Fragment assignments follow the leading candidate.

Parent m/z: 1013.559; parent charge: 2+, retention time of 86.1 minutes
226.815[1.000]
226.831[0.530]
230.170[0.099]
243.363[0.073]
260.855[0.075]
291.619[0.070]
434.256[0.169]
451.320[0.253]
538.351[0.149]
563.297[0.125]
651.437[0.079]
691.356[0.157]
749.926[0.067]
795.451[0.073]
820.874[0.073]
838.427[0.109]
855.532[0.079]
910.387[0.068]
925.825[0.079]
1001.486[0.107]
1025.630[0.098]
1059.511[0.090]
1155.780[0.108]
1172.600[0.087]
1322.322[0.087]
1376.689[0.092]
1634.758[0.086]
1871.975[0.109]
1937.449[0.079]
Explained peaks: b1 434.256, y1 451.320, y2 538.351, b2 563.297, y3 651.437, b3 691.356, b4 838.427, y5 855.532, b5 1001.486, y7 1025.630
What it could be:
1) [TMTpro]-EEQFYGLGFLSK[TMTpro] (99%)
Theoretical neutral mass: 2025.1068 Da | Intensity explained: 31% | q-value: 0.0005 | Source protein: Uncharacterized protein (Bd1319, Q6MND9) | Location: 170-181 | Protein's organism: Bdellovibrio bacteriovorus | Precursor neutral mass: 2025.103 Da | Residues whose order the peaks leave open: G6-L7, G8-F9

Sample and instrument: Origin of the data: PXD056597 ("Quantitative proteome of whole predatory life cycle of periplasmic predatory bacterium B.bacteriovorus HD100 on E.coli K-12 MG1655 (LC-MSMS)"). Derived from Bdellovibrio bacteriovorus HD100. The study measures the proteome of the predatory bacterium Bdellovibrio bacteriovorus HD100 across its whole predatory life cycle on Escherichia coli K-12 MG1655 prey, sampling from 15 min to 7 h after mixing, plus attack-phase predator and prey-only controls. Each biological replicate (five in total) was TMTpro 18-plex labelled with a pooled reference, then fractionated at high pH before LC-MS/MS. Cleaved with trypsin. Acquisition instrument: Orbitrap Fusion Lumos.